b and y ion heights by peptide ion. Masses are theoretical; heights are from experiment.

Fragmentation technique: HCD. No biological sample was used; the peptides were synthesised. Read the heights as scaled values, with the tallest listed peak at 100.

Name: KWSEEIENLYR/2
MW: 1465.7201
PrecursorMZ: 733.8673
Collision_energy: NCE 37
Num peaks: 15
175.119 22 y1
315.182 8 b2
338.182 7 y2
402.214 2 b3
451.266 5 y3
531.256 2 b4
565.309 22 y4
660.299 3 b5
694.352 15 y5
807.436 26 y6
902.425 1 b7
936.479 22 y7
1065.521 19 y8
1152.553 100 y9
1338.632 45 y10

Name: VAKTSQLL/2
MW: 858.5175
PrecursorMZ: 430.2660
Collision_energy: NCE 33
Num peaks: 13
132.102 100 y1
171.113 30 b2
245.186 36 y2
299.208 14 b3
308.177 10 b6²⁺
373.245 2 y3
400.255 18 b4
487.287 9 b5
561.324 2 y5
615.346 97 b6
689.419 37 y6
728.430 21 b7
760.456 33 y7

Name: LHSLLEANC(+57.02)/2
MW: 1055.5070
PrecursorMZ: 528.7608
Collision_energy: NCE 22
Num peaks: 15
179.048 100 y1
251.150 10 b2
293.091 59 y2
338.182 5 b3
347.200 3 b6²⁺
364.129 27 y3
382.719 5 b7²⁺
439.740 12 b8²⁺
451.266 11 b4
493.171 17 y4
564.350 46 b5
606.255 6 y5
693.393 71 b6
764.430 73 b7
878.473 80 b8

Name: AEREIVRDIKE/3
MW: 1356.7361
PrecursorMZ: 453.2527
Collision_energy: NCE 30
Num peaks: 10
148.060 35 y1
201.087 1 b2
276.155 5 y2
389.239 6 y3
427.746 3 b7²⁺
436.764 4 y7²⁺
485.259 100 b8²⁺
541.801 22 b9²⁺
599.315 3 b5
605.849 76 b10²⁺